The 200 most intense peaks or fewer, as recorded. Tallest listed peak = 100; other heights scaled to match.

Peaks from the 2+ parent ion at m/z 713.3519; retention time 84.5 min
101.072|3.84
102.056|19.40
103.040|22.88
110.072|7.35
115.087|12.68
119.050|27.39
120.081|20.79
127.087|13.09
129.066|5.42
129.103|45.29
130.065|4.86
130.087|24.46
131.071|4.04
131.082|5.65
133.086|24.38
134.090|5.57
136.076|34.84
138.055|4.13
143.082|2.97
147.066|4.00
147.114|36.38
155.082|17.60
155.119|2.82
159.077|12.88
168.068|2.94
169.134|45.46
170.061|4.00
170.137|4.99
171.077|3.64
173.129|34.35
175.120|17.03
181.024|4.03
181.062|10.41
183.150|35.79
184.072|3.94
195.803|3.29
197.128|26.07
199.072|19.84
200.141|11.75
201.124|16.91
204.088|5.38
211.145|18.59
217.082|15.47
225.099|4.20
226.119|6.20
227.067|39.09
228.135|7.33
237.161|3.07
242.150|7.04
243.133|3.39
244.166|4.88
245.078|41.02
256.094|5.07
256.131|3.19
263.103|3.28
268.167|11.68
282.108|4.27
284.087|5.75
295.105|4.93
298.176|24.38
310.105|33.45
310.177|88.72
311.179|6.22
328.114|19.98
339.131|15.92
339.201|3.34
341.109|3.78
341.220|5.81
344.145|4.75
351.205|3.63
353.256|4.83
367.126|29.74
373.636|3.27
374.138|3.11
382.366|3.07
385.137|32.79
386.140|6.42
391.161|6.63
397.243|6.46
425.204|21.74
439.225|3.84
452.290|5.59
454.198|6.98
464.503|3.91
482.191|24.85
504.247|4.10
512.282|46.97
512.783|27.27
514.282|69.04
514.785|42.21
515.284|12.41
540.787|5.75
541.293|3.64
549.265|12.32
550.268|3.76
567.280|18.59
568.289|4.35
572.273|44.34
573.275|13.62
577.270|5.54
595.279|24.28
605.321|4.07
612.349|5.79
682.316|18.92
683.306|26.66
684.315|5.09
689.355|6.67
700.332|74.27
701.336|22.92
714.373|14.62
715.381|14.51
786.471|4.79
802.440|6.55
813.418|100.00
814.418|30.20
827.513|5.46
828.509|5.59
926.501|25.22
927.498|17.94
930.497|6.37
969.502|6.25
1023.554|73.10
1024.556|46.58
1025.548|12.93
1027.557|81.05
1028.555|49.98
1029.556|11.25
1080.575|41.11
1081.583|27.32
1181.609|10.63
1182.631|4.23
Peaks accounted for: 101.07: imm(Q), 102.06: a1+, 120.08: imm(F), 127.09: internal GP-CO, 129.10: y1-H2O+, 130.09: y1-NH3+, 131.08: internal TG-CO, 136.08: imm(Y), 147.11: y1+, 155.08: internal GP, 159.08: internal TG, 183.15: internal PL-CO, 211.15: internal PL, 217.08: a2+, 227.07: b2-H2O+, 242.15: internal LQ, 245.08: b2+, 256.13: internal TGP, 263.10: internal FD, 268.17: internal GPL, 310.18: y2+, 311.18: y2+ 13C, 328.11: b3-H2O+, 385.14: b4-H2O+, 386.14: b4-H2O+ 13C, 391.16: internal QFD, 425.20: y3+, 452.29: internal PLLQ, 482.19: b5-H2O+, 504.25: internal LQFD, 512.28: y8++, 512.78: y8++ 13C, 540.79: y9++, 541.29: y9++ 13C, 572.27: y4+, 573.28: y4+ 13C, 595.28: b6-H2O+, 682.32: y5-H2O+, 683.31: y5-NH3+, 684.32: y5-NH3+ 13C, 700.33: y5+, 701.34: y5+ 13C, 813.42: y6+, 814.42: y6+ 13C, 926.50: y7+, 927.50: y7+ 13C, 1023.55: y8+, 1024.56: y8+ 13C, 1080.58: y9+, 1081.58: y9+ 13C
Top candidate: EDTGPLLQFDYK, probability 99%
Modifications: none
Monoisotopic mass: 1424.6824 Da
Precursor error: +4.8 ppm
Share of listed intensity explained: 57%
Observed mass: 1424.689 Da
Order taken from the database: E1-D2

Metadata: Organism of origin: Homo sapiens. How were the ions fragmented? By HCD.